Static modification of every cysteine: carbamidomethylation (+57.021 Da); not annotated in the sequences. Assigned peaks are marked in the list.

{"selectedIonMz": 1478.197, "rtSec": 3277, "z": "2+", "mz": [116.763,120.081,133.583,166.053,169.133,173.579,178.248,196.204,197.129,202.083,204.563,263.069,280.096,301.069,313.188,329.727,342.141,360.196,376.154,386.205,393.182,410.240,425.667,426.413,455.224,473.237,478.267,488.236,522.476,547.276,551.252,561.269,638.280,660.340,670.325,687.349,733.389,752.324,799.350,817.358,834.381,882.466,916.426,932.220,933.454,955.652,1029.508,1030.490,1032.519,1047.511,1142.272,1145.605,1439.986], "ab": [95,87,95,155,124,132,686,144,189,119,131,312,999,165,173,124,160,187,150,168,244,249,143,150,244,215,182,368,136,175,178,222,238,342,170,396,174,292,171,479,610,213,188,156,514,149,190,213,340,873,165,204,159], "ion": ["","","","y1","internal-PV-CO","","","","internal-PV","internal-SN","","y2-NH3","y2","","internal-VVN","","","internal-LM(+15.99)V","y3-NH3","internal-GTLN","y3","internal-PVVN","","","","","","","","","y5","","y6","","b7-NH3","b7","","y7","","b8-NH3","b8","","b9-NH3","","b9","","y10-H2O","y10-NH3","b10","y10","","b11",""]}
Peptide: AAMVSNLM(+15.99)VVLCSESATQPVVNSGTLNM(+15.99) [fairly high]
Modified residues: oxidation on M8 and oxidation on M28
Chemical formula: C121H207N33O44S4
Matched intensity: 61%
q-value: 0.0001
Observed mass: 2954.379 Da

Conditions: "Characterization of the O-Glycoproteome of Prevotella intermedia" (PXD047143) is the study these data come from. Sample: Prevotella intermedia ATCC 25611 = DSM 20706. Sample details: strain: ATCC 25611. Digestion protease: trypsin. The instrument in this experiment was Orbitrap Fusion Lumos.